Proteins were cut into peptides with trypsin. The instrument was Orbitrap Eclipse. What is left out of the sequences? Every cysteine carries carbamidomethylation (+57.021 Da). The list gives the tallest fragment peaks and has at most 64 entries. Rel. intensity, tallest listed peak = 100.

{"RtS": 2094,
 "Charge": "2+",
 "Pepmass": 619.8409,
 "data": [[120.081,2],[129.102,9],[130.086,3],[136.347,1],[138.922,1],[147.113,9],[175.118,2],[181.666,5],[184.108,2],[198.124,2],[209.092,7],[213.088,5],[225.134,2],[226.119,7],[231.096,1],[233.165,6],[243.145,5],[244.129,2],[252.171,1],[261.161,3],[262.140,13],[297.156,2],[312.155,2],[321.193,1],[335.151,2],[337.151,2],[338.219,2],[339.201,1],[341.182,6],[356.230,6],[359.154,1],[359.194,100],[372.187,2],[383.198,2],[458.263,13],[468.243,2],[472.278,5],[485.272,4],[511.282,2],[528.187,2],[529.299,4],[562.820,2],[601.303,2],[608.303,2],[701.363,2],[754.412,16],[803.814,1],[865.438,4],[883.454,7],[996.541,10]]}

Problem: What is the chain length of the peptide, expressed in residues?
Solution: Its length is 11 residues.

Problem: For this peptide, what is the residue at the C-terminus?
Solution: K, lysine.

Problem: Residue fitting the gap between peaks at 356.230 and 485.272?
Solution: The step is 129.042; glutamate (E) has residue mass 129.043 and matches it.

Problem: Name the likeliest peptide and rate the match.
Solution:
1) NKIEPQAPVDK (confident)

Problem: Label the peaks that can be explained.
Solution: 147.113 y_1; 262.140 y_2; 458.263 y_4; 529.299 y_5; 754.412 y_7; 883.454 y_8; 996.541 y_9; 562.820 y_10++; 243.145 b_2; 356.230 b_3; 485.272 b_4; 129.102 y_1-H2O; 130.086 y_1-NH3; 244.129 y_2-H2O; 865.438 y_8-H2O; 225.134 b_2-H2O; 226.119 b_2-NH3; 338.219 b_3-H2O; 339.201 b_3-NH3; 468.243 b_4-NH3; 297.156 int(PQA); 312.155 int(PVD); 608.303 int(PQAPVD)